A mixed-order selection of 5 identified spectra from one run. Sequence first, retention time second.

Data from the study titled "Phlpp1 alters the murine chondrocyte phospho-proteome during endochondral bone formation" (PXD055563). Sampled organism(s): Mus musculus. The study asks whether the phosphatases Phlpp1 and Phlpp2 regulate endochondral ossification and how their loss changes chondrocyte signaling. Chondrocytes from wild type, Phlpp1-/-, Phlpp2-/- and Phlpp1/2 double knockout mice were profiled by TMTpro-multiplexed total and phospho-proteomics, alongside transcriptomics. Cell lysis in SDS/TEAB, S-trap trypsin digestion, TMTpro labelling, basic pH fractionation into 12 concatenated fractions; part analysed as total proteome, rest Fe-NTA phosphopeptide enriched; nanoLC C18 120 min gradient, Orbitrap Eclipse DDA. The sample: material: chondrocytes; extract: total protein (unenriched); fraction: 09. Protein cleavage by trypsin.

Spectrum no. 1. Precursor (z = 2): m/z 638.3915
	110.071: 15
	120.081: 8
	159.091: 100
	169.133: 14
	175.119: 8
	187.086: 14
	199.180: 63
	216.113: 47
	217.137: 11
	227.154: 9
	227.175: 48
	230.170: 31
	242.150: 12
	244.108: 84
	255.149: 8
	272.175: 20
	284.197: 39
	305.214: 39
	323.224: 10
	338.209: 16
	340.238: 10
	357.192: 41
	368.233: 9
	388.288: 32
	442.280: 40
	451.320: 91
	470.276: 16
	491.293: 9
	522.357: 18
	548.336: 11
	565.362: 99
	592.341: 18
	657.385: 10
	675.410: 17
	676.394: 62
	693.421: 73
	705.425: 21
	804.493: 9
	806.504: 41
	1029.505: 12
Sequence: LLGWIQNK[+304.2071]
Estimated probability: 99%
Alternative assignments: none
Fragment assignments:
	110.071: 15 <?>
	120.081: 8 <?>
	159.091: 100 <imm W>
	169.133: 14 <?>
	175.119: 8 <?>
	187.086: 14 <?>
	199.180: 63 <a2>
	216.113: 47 <int(GW-CO)>
	217.137: 11 <?>
	227.154: 9 <?>
	227.175: 48 <b2>
	230.170: 31 <?>
	242.150: 12 <int(IQ)>
	244.108: 84 <int(GW)>
	255.149: 8 <?>
	272.175: 20 <?>
	284.197: 39 <b3>
	305.214: 39 <cleaved tag>
	323.224: 10 <?>
	338.209: 16 <?>
	340.238: 10 <?>
	357.192: 41 <int(LGW)>
	368.233: 9 <?>
	388.288: 32 <?>
	442.280: 40 <a4>
	451.320: 91 <y1>
	470.276: 16 <b4>
	491.293: 9 <?>
	522.357: 18 <?>
	548.336: 11 <y2-NH3>
	565.362: 99 <y2>
	592.341: 18 <?>
	657.385: 10 <?>
	675.410: 17 <y3-H2O>
	676.394: 62 <y3-NH3>
	693.421: 73 <y3>
	705.425: 21 <?>
	804.493: 9 <?>
	806.504: 41 <y4>
	1029.505: 12 <?>
Retention time: 84.2 min

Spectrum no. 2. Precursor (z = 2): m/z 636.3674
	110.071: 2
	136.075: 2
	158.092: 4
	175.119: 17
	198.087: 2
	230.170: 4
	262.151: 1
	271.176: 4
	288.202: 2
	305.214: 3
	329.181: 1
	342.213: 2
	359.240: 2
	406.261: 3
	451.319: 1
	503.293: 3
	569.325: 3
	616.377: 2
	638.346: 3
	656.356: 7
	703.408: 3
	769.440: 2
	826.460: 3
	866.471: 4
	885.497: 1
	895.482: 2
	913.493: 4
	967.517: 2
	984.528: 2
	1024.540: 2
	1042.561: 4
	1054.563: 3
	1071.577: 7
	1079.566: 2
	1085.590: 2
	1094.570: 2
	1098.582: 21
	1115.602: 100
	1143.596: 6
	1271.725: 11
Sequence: [+304.2071]-TYSLGSALR
Estimated probability: 99%
Alternative assignments: none
Fragment assignments:
	110.071: 2 <?>
	136.075: 2 <imm Y>
	158.092: 4 <y1-NH3>
	175.119: 17 <y1>
	198.087: 2 <?>
	230.170: 4 <?>
	262.151: 1 <?>
	271.176: 4 <y2-NH3>
	288.202: 2 <y2>
	305.214: 3 <cleaved tag>
	329.181: 1 <int(LGSA)>
	342.213: 2 <y3-NH3>
	359.240: 2 <y3>
	406.261: 3 <b1>
	451.319: 1 <?>
	503.293: 3 <y5>
	569.325: 3 <b2>
	616.377: 2 <y6>
	638.346: 3 <b3-H2O>
	656.356: 7 <b3>
	703.408: 3 <y7>
	769.440: 2 <b4>
	826.460: 3 <b5>
	866.471: 4 <y8>
	885.497: 1 <a6>
	895.482: 2 <b6-H2O>
	913.493: 4 <b6>
	967.517: 2 <?>
	984.528: 2 <b7>
	1024.540: 2 <?>
	1042.561: 4 <?>
	1054.563: 3 <?>
	1071.577: 7 <?>
	1079.566: 2 <?>
	1085.590: 2 <?>
	1094.570: 2 <?>
	1098.582: 21 <?>
	1115.602: 100 <?>
	1143.596: 6 <?>
	1271.725: 11 <precursor>
Retention time: 69.8 min

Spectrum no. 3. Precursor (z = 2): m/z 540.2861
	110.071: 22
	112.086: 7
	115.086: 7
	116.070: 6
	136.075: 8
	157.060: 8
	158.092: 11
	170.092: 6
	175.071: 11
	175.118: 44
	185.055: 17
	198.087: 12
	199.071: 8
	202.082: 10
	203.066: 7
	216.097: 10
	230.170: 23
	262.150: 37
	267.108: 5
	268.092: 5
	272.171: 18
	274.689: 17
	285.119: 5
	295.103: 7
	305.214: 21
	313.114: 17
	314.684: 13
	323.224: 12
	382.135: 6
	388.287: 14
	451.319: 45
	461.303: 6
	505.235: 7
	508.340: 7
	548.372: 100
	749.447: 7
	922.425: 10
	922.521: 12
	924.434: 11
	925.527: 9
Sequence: DSQSNPK[+304.2071]
Estimated probability: 98%
Alternative assignments: none
Fragment assignments:
	110.071: 22 <?>
	112.086: 7 <?>
	115.086: 7 <?>
	116.070: 6 <?>
	136.075: 8 <?>
	157.060: 8 <?>
	158.092: 11 <?>
	170.092: 6 <?>
	175.071: 11 <a2>
	175.118: 44 <?>
	185.055: 17 <b2-H2O>
	198.087: 12 <?>
	199.071: 8 <?>
	202.082: 10 <?>
	203.066: 7 <b2>
	216.097: 10 <?>
	230.170: 23 <?>
	262.150: 37 <?>
	267.108: 5 <?>
	268.092: 5 <?>
	272.171: 18 <?>
	274.689: 17 <?>
	285.119: 5 <?>
	295.103: 7 <?>
	305.214: 21 <cleaved tag>
	313.114: 17 <b3-H2O>
	314.684: 13 <?>
	323.224: 12 <?>
	382.135: 6 <?>
	388.287: 14 <?>
	451.319: 45 <y1>
	461.303: 6 <?>
	505.235: 7 <?>
	508.340: 7 <?>
	548.372: 100 <y2>
	749.447: 7 <y4>
	922.425: 10 <?>
	922.521: 12 <?>
	924.434: 11 <?>
	925.527: 9 <?>
Retention time: 19.4 min

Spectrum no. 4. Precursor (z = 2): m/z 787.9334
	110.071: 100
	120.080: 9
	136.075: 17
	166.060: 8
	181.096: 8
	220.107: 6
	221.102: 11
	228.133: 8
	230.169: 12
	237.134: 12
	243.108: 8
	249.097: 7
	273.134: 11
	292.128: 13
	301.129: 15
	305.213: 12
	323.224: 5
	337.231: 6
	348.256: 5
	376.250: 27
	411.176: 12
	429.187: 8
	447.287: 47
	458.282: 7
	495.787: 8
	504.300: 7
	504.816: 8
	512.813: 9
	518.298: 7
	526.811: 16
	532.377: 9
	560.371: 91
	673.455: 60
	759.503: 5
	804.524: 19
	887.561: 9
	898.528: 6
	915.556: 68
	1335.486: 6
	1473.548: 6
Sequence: [+304.2071]-AALLNQHYQVN
Estimated probability: 98%
Alternative assignments: none
Fragment assignments:
	110.071: 100 <imm H>
	120.080: 9 <?>
	136.075: 17 <imm Y>
	166.060: 8 <?>
	181.096: 8 <?>
	220.107: 6 <?>
	221.102: 11 <?>
	228.133: 8 <int(LN)>
	230.169: 12 <?>
	237.134: 12 <?>
	243.108: 8 <int(NQ)>
	249.097: 7 <?>
	273.134: 11 <int(HY-CO)>
	292.128: 13 <int(YQ)>
	301.129: 15 <int(HY)>
	305.213: 12 <cleaved tag>
	323.224: 5 <?>
	337.231: 6 <?>
	348.256: 5 <a1>
	376.250: 27 <b1>
	411.176: 12 <?>
	429.187: 8 <int(QHY)>
	447.287: 47 <b2>
	458.282: 7 <?>
	495.787: 8 <?>
	504.300: 7 <?>
	504.816: 8 <?>
	512.813: 9 <?>
	518.298: 7 <b7-NH3^2>
	526.811: 16 <b7^2>
	532.377: 9 <a3>
	560.371: 91 <b3>
	673.455: 60 <b4>
	759.503: 5 <?>
	804.524: 19 <?>
	887.561: 9 <a6>
	898.528: 6 <b6-NH3>
	915.556: 68 <b6>
	1335.486: 6 <?>
	1473.548: 6 <?>
Retention time: 69.6 min

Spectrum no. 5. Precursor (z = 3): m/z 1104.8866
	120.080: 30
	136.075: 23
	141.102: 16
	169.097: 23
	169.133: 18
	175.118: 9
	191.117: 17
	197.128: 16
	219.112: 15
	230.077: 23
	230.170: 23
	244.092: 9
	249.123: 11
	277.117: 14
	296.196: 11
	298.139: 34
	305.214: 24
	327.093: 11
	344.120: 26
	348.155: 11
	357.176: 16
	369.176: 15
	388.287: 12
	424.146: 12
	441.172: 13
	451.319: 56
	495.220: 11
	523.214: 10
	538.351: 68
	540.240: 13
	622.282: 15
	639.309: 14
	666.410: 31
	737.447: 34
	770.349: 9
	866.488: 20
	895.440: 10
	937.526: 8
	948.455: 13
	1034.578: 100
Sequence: DNNPVVMLENELMYGVAFELPAEAQSK[+304.2071]
Estimated probability: 99%
Alternative assignments: none
Fragment assignments:
	120.080: 30 <imm F>
	136.075: 23 <imm Y>
	141.102: 16 <int(PA-CO)>
	169.097: 23 <int(PA)>
	169.133: 18 <int(PV-CO)>
	175.118: 9 <?>
	191.117: 17 <int(AF-CO)>
	197.128: 16 <int(PV)>
	219.112: 15 <int(AF)>
	230.077: 23 <b2>
	230.170: 23 <?>
	244.092: 9 <int(EN)>
	249.123: 11 <int(FE-CO)>
	277.117: 14 <int(FE)>
	296.196: 11 <int(PVV)>
	298.139: 34 <int(PAE)>
	305.214: 24 <cleaved tag>
	327.093: 11 <b3-NH3>
	344.120: 26 <b3>
	348.155: 11 <int(AFE)>
	357.176: 16 <int(LEN)>
	369.176: 15 <int(PAEA)>
	388.287: 12 <?>
	424.146: 12 <b4-NH3>
	441.172: 13 <b4>
	451.319: 56 <y1>
	495.220: 11 <?>
	523.214: 10 <b5-NH3>
	538.351: 68 <y2>
	540.240: 13 <b5>
	622.282: 15 <b6-NH3>
	639.309: 14 <b6>
	666.410: 31 <y3>
	737.447: 34 <y4>
	770.349: 9 <b7>
	866.488: 20 <y5>
	895.440: 10 <?>
	937.526: 8 <y6>
	948.455: 13 <?>
	1034.578: 100 <y7>
Retention time: 133.3 min